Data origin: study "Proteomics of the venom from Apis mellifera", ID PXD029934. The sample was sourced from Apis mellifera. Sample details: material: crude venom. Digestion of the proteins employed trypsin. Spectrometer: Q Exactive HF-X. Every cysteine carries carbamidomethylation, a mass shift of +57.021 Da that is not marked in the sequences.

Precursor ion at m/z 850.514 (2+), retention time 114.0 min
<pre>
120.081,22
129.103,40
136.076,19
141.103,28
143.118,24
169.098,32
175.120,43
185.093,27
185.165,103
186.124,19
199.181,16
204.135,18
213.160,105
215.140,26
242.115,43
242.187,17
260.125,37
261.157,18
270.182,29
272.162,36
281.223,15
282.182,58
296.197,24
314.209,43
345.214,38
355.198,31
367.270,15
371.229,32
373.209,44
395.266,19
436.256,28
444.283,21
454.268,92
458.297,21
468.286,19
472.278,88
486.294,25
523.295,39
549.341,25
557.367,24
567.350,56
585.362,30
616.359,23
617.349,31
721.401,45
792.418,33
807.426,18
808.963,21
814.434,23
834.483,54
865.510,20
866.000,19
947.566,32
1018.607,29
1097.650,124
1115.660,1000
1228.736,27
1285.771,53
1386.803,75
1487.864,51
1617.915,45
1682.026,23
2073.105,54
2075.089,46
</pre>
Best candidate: VLTTGLPALISW(diox)IKR (prob. 75%)
Identified fragments: 1115.660 y_9; 1097.650 y_9-H2O; 213.160 b_2; 185.165 a_2; 454.268 b_5-H2O; 472.278 b_5; 1386.803 y_12; 282.182 LPA internal; 567.350 b_6-H2O; 834.483 y_6; 1285.771 y_11; 1487.864 y_13; 721.401 y_5; 373.209 LTTG internal; 242.115 TTG-H2O internal; 314.209 b_3; 175.120 y_1; 260.125 TTG internal; 272.162 TGL internal; 947.566 y_7; 169.098 PA internal; 617.349 y_4-NH3; 585.362 b_6; 1018.607 y_8; 141.103 PA-CO internal; 1228.736 y_10; 215.140 LT internal; 296.197 b_3-H2O; 557.367 a_6; 616.359 y_4-H2O; 444.283 a_5; 395.266 LPAL internal; 242.187 IK internal